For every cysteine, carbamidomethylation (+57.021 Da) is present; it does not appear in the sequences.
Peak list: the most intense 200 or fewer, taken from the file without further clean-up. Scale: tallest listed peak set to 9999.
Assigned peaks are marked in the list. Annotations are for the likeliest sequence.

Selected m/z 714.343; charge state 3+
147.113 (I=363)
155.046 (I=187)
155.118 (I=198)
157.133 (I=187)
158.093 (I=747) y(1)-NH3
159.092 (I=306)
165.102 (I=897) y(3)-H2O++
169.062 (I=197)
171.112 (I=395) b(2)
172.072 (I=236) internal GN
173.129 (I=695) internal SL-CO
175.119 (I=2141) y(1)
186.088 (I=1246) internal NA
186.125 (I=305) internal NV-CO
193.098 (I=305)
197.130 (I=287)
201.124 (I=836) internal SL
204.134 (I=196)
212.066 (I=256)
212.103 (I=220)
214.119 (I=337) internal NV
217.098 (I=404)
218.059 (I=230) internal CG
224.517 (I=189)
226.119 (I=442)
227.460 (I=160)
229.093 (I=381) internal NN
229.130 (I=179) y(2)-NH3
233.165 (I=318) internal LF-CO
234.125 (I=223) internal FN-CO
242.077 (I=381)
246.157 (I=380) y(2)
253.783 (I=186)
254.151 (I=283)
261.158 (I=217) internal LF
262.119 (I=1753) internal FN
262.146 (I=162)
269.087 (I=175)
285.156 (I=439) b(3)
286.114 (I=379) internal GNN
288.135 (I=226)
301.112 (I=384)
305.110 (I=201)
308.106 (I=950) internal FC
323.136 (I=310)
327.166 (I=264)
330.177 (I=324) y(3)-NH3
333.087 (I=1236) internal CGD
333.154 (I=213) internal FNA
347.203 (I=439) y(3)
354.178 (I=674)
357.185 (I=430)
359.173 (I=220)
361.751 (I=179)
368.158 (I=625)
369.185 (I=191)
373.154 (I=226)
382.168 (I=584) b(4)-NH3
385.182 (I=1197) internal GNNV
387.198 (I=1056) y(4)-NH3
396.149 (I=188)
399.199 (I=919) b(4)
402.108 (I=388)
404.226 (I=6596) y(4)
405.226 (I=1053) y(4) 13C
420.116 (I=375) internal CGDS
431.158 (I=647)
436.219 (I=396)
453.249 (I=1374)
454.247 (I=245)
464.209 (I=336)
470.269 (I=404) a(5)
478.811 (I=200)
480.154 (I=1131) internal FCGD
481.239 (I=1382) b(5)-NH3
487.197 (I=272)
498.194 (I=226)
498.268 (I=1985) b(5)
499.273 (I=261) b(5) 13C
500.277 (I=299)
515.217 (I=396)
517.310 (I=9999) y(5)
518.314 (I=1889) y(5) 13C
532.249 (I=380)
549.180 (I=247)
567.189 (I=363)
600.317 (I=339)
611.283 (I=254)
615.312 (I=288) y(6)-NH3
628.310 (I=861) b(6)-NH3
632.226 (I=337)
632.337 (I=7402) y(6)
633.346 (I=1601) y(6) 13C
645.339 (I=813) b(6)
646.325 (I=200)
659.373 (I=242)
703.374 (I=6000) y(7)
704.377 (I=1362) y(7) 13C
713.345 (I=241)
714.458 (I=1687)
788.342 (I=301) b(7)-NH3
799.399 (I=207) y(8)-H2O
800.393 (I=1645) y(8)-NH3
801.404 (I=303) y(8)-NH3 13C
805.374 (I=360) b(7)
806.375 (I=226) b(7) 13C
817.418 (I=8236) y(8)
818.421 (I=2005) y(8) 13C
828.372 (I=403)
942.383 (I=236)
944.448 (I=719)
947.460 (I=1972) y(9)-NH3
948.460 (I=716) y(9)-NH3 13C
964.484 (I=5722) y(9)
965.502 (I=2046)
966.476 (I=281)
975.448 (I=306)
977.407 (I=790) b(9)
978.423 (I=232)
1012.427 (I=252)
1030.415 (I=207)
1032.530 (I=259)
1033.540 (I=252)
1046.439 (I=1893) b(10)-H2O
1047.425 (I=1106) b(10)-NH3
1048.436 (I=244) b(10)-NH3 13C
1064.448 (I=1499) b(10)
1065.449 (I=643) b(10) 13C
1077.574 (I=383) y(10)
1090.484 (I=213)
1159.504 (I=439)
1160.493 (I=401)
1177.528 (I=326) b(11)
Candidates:
1. IGNNVFCGDSLFNADIGTAR, high, 99%
Modified residues: only the fixed ones; Formula: C91H141N27O31S; Calculated monoisotopic mass: 2140.0008 Da; Explained intensity: 79%; Cleavages seen: 17 of 19; Protein: Metallo-beta-lactamase domain-containing protein (SMACR_07748, A0A8S8ZKY6)

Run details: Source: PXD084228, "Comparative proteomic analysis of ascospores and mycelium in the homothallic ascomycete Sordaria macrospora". organism=Sordaria macrospora. Sample conditions: genotype: wild type; medium: SWG medium. Cleaved with trypsin. Measured on Q Exactive HF (HCD).